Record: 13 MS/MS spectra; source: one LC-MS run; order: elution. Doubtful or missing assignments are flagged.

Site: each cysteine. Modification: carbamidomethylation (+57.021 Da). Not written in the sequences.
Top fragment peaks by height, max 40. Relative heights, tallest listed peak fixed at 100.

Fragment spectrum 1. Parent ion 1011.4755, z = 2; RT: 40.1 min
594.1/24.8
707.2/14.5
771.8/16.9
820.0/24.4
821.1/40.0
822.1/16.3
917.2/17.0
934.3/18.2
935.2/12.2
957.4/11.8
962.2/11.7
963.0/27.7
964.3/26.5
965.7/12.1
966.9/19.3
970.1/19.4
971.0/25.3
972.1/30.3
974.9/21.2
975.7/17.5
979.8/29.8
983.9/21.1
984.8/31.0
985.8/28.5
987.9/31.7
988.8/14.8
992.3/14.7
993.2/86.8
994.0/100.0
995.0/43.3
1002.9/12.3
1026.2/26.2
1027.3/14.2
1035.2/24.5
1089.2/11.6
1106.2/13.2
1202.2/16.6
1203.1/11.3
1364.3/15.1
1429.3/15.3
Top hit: no peptide assigned
Neutral mass: 2020.936 Da

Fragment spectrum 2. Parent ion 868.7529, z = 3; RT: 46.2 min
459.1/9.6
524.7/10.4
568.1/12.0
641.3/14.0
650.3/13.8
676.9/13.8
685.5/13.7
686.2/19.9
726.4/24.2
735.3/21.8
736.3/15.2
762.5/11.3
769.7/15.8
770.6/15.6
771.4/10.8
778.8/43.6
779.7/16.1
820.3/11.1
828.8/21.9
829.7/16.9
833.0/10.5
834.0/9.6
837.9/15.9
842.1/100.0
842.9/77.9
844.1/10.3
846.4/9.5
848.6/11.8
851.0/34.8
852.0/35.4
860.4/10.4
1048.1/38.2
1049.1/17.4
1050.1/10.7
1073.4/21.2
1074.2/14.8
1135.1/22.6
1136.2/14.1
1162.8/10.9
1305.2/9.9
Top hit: (+27.99)-ATLAGHSGYVNTVAVSPDGSLCASGGK 25%
Neutral mass: 2603.237 Da
Annotation: 778.8 (b16^2), 1048.1 (y11), 1135.1 (y12), 735.3 (b15^2), 686.2 (b14^2), 1049.1 (y11 isotope), 769.7 (b16-H2O^2), 1136.2 (y12 isotope), 641.3 (b13-H2O^2), 650.3 (b13^2), 568.1 (y12^2), 524.7 (y11^2), 1305.2 (y14)

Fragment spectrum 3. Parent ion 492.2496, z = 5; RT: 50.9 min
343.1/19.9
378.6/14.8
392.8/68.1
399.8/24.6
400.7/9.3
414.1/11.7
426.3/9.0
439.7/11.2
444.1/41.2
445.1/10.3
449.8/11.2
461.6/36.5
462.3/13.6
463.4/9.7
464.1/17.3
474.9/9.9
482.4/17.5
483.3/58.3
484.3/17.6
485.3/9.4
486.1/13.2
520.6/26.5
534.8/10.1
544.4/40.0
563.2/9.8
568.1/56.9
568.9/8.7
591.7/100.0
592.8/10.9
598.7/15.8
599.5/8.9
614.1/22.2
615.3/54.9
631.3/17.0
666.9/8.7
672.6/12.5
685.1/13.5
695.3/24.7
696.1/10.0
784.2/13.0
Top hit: IEEEIAAAAAVGAGGLAFHEHHEK 90%
Precursor error: +1.3 ppm
Neutral mass: 2456.212 Da
Annotation: 591.7 (y18^3), 483.3 (b4-H2O), 568.1 (y17^3), 615.3 (y19^3), 544.4 (y16^3), 695.3 (y13^2), 484.3 (b4-H2O isotope), 482.4 (y7^2), 563.2 (b12^2), 666.9 (y12^2)

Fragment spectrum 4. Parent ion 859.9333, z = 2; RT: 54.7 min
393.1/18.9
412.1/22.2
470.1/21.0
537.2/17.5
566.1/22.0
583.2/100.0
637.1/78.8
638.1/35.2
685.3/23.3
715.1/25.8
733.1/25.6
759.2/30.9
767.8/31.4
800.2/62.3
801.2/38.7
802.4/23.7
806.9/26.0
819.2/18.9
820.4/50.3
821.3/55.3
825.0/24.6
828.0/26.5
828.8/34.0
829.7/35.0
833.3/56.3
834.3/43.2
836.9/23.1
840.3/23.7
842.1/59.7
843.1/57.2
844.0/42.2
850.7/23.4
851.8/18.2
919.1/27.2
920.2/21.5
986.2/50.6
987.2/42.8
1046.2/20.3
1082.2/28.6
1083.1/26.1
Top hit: IAGYGGDVWYPQPAPK 40%
Neutral mass: 1717.852 Da
Annotation: 637.1 (y6), 800.2 (y7), 986.2 (y8), 801.2 (y7 isotope), 638.1 (y6 isotope), 767.8 (y14^2), 1082.2 (b10), 919.1 (b9), 715.1 (b8-H2O), 733.1 (b8), 850.7 (p-H2O^2), 412.1 (y4)

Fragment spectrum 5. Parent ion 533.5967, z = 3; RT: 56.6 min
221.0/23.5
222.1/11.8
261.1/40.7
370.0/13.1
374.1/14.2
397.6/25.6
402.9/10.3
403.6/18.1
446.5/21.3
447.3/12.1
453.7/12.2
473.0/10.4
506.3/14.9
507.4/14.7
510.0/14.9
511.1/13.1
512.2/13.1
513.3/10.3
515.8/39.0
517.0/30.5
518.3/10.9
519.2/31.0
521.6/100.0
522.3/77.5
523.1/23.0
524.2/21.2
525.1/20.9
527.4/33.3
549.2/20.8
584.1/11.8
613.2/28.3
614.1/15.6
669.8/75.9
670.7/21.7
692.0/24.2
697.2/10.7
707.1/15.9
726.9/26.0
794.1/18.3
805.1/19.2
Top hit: QFSAEEISSM(+15.99)VLNK 99%
Precursor error: +1.6 ppm
Neutral mass: 1597.768 Da
Annotation: 669.8 (b12^2), 261.1 (y2), 527.4 (p-H2O^3), 519.2 (y9^2), 613.2 (b11^2), 726.9 (b13^2 or y13-H2O^2), 397.6 (y7^2), 692.0 (b6), 446.5 (b8^2), 805.1 (b7), 794.1 (y7), 707.1 (y6), 374.1 (y3), 473.0 (y4), 402.9 (b7^2)

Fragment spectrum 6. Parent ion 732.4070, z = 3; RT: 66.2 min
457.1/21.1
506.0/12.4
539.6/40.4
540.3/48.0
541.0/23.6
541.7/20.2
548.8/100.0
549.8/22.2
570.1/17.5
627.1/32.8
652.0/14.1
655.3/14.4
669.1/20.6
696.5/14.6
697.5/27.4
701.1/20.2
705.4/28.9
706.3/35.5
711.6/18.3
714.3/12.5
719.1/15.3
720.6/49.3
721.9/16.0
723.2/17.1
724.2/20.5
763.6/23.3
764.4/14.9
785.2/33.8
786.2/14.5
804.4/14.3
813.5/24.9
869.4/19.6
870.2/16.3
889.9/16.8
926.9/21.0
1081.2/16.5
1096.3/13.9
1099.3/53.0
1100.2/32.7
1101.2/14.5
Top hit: AVFM(+15.99)VHLATIPITGTGINPAR 75%
Neutral mass: 2194.199 Da
Annotation: 548.8 (y11^2), 1099.3 (b10), 706.3 (b13^2), 785.2 (y8), 627.1 (y6), 1100.2 (b10 isotope), 813.5 (b16^2), 457.1 (y4), 926.9 (b18^2), 701.1 (b6), 570.1 (y5), 655.3 (b12^2), 804.4 (b16-H2O^2), 1096.3 (y11)

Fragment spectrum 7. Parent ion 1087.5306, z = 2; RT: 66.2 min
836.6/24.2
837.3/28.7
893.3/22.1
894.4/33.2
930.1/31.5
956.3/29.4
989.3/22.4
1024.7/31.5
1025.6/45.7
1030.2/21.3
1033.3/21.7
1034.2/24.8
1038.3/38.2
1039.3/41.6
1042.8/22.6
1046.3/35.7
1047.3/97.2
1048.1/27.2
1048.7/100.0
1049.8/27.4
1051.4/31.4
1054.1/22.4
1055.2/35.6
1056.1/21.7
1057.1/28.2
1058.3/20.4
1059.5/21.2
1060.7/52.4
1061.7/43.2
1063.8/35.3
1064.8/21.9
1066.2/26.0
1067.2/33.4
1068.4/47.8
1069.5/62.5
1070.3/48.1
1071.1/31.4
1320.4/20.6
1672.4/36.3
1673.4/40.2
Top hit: FKDRPMRVSYIEEM(+15.99)NSR 30%; DNSALPIAAYQVSGEYSM(+15.99)IK picked at isotope +1 15%
Neutral mass: 2173.047 Da
Annotation under the best match: 894.4 (y7)

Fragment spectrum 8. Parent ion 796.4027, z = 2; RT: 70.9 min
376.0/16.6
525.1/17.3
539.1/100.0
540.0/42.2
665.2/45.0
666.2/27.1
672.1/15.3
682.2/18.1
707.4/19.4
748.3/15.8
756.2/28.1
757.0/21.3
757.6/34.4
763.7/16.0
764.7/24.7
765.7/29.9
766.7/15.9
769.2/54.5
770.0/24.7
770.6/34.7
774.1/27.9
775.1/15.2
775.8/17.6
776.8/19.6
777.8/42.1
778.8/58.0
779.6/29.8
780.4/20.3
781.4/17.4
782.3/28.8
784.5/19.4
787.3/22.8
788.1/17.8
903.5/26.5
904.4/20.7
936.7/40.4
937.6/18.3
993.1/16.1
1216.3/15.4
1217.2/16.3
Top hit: no reliable match
Neutral mass: 1590.791 Da

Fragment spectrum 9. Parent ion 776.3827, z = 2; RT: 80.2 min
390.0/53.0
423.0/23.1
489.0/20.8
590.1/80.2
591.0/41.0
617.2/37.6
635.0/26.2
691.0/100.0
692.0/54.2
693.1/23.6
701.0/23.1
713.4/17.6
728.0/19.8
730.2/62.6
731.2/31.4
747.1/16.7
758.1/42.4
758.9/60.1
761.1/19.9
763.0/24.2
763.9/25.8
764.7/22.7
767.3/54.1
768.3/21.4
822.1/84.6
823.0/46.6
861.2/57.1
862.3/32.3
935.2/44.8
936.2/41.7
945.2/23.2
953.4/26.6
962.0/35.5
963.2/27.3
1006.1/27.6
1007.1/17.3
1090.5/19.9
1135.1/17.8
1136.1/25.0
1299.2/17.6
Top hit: FGIVEALMTTVHSM(+15.99) 98%
Precursor error: +2.3 ppm
Neutral mass: 1550.751 Da
Termini: one end was not made by the enzyme
Annotation: 691.0 (y6), 822.1 (y7), 590.1 (y5), 730.2 (b7), 861.2 (b8), 692.0 (y6 isotope), 767.3 (p-H2O^2), 390.0 (y3), 823.0 (y7 isotope), 935.2 (y8), 591.0 (y5 isotope), 617.2 (b6), 962.0 (b9), 862.3 (b8 isotope), 731.2 (b7 isotope), 1006.1 (y9), 963.2 (b9 isotope), 489.0 (y4), 1135.1 (y10), 1007.1 (y9 isotope)

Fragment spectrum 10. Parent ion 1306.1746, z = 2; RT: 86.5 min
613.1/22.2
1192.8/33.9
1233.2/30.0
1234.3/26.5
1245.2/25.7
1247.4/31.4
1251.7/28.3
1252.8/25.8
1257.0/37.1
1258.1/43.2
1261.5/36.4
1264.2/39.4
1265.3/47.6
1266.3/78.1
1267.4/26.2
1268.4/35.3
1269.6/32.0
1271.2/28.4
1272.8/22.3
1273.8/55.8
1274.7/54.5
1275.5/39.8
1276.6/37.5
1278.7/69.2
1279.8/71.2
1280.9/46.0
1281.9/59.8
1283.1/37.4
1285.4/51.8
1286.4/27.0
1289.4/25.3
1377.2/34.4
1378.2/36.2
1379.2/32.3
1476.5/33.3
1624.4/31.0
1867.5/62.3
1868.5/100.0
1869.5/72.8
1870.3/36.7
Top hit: LIDQSGEPFFVLNSDVISEYPLK picked at isotope +1 55%; TCSASGVGLALSAVAMAYSALVEARR 10%
Neutral mass: 2610.335 Da (M+1 peak)
Annotation under the best match: 1264.2 (y11), 1378.2 (y12 isotope), 1377.2 (y12), 1192.8 (y21^2), 1476.5 (y13), 1233.2 (b11), 1234.3 (b11 isotope)

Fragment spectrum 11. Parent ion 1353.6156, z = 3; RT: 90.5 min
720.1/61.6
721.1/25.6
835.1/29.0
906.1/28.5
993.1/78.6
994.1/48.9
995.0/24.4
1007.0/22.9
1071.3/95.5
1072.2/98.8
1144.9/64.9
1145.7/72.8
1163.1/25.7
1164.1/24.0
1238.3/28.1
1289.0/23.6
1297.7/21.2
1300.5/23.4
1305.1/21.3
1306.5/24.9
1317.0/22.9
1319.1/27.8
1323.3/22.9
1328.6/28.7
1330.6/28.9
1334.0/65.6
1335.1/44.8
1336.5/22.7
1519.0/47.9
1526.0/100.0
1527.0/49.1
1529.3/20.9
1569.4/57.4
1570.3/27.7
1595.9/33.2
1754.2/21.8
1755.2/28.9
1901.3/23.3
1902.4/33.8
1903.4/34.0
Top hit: YLGPFSEQTPSYLTGEFP(+15.99)GDYGWDTAGLSADPETFAR 20%; YLGPFSEQTPSYLTGEFPGDYGW(+15.99)DTAGLSADPETFAR 15%
Neutral mass: 4057.825 Da
Annotation under the best match: 1071.3 (y20^2), 993.1 (y9), 1144.9 (y21^2), 720.1 (y6), 1569.4 (y29^2), 994.1 (y9 isotope), 1519.0 (y28^2), 835.1 (y7), 906.1 (y8), 1238.3 (y23^2), 1163.1 (y11), 721.1 (y6 isotope), 1289.0 (y24^2), 1007.0 (b18-H2O^2), 1336.5 (y25-NH3^2 or y25-H2O^2), 1305.1 (b23^2)

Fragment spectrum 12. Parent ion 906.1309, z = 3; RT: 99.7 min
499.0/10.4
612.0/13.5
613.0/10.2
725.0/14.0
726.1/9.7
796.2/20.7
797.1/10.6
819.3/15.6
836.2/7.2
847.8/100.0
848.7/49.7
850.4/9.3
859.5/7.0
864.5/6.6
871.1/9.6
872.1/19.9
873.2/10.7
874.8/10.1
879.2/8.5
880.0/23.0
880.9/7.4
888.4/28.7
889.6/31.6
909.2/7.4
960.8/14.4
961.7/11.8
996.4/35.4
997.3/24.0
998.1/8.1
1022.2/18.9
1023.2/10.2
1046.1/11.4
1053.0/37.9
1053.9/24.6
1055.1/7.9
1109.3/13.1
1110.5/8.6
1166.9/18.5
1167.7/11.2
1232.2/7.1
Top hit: (+27.99)-NLQDIIAILGM(+15.99)DELSEDDKLTVAR 40%
Neutral mass: 2715.371 Da
Annotation: 847.8 (y15^2), 1053.0 (y19^2), 996.4 (y18^2), 796.2 (b7), 1022.2 (b9), 1166.9 (y21^2), 819.3 (y14^2), 960.8 (y17^2), 725.0 (b6), 612.0 (b5), 1109.3 (y20^2), 1046.1 (y9), 797.1 (b7 isotope), 499.0 (b4), 1023.2 (b9 isotope), 909.2 (b8), 836.2 (b15^2)

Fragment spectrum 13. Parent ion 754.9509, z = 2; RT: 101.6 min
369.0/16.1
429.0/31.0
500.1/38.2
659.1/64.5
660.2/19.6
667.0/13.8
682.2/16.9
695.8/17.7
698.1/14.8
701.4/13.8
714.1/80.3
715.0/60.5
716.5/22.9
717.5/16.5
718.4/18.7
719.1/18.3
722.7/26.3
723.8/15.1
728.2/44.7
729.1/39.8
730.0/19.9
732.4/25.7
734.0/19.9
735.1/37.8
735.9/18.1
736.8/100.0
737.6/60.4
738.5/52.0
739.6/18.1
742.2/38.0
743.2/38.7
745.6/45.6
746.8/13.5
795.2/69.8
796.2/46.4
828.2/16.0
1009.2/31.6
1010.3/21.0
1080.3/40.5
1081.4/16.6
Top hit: none found
Neutral mass: 1507.887 Da

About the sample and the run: The protease here was trypsin. Fragmentation | CID. Low-resolution MS/MS; allow 0.5 m/z on fragment masses.